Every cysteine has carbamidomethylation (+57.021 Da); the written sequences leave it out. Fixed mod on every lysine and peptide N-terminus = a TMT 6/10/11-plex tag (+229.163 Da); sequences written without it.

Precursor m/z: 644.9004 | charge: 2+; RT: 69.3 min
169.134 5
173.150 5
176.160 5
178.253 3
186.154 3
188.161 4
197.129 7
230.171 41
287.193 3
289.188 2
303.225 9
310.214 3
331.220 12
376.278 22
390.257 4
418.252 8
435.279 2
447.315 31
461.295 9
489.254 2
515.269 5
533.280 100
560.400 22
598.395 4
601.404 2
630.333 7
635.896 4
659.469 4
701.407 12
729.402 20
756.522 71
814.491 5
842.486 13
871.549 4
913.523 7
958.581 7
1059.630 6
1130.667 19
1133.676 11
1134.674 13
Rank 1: TSDPVIAK (99%)
Molecular formula: C52[13C]8H103N11[15N]2O17 | Monoisotopic mass: 1287.7804 Da | Precursor error: +4.5 ppm | Bond coverage: 7 of 7 | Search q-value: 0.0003 | Source protein: 4Fe-4S ferredoxin-type domain-containing protein (Dhaf_3083, B8G045) | Neutral mass: 1287.786 Da | Specificity: one end was not made by the enzyme
Matched peaks:
| m/z | ion |
|---|---|
| 169.134 | PV-CO internal |
| 197.129 | PV internal |
| 230.171 | whole tag |
| 303.225 | a1 |
| 310.214 | PVI internal |
| 331.220 | b1 |
| 376.278 | y1 |
| 390.257 | a2 |
| 418.252 | b2 |
| 447.315 | y2 |
| 515.269 | b3-H2O |
| 533.280 | b3 |
| 560.400 | y3 |
| 630.333 | b4 |
| 635.896 | precursor-H2O++ |
| 659.469 | y4 |
| 701.407 | a5 |
| 729.402 | b5 |
| 756.522 | y5 |
| 814.491 | a6 |
| 842.486 | b6 |
| 871.549 | y6 |
| 913.523 | b7 |
| 958.581 | y7 |

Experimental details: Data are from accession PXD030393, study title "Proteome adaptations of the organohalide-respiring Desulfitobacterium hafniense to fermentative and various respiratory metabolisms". The sample material stems from Desulfitobacterium hafniense DCB-2. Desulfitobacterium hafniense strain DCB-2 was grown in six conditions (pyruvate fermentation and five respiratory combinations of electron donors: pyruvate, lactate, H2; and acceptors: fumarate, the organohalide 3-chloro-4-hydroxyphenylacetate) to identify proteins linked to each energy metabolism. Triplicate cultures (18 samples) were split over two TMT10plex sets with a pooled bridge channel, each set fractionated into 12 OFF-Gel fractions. The sample: strain: DCB-2; material: cells; extract: OFF-Gel peptide fraction; fraction: 06. Proteins were proteolysed with trypsin. Run on Orbitrap Fusion Lumos, fragmented with HCD.